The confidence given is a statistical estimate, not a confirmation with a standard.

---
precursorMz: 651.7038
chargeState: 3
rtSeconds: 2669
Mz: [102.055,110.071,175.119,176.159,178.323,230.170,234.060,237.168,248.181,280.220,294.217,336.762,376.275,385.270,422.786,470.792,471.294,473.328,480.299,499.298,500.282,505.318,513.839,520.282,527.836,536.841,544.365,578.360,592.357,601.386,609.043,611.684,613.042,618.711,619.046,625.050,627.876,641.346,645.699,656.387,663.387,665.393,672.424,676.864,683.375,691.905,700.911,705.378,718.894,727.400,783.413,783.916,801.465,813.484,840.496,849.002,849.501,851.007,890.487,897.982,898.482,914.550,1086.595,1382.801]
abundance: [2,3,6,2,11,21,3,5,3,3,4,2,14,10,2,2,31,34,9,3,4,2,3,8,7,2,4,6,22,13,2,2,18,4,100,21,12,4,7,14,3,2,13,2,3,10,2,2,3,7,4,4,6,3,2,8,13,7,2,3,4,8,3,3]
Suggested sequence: (tmt)-K(tmt)LS(ph)GDLEAGAPK(tmt)
Posterior probability: 99%
Mods: a TMT 6/10/11-plex tag on the N-terminus, a TMT 6/10/11-plex tag on K1, phosphorylation on S3 and a TMT 6/10/11-plex tag on K12 | Elemental formula: C75[13C]12H149N17[15N]3O27P | Theoretical neutral mass: 1952.0952 Da | Error: -2.9 ppm | Share of listed intensity explained: 69% | Bond coverage: 9 of 11 | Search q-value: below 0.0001 | Source protein: Treacle protein (Tcof1, O08784) | Residues: 1189-1200 | Residues whose order the peaks leave open: L2-S3, G4-D5
Labelled peaks:
y1	376.275
y2	473.328
y2^2+	237.168
y3	544.365
y4	601.386
y5	672.424
y6	801.465
y7	914.550
y9	1086.595
b1^2+	294.217
b5^2+	520.282
b7^2+	641.346
b8^2+	676.864
b9^2+	705.378
b3-18	849.501
b3-98^2+	385.270
b5-98^2+	471.294
b6-98^2+	527.836
b7-98^2+	592.357
b8-98^2+	627.876
b9-98^2+	656.387
b10-98	1382.801
b10-98^2+	691.905
precursor-98^3+	619.046
precursor-18^3+	645.699
imm E	102.055
intact tag	230.170

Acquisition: The sample was taken from Mus musculus. Sample conditions: strain: C57BL/6J; material: quadriceps muscle; extract: TiO2 phosphopeptide enrichment (acetyl-lysine flow-through); sex: female; mixed groups: young, aged, aged + Corylin, pooled reference. Proteins were proteolysed with trypsin. Instrument of acquisition: Orbitrap Fusion Lumos.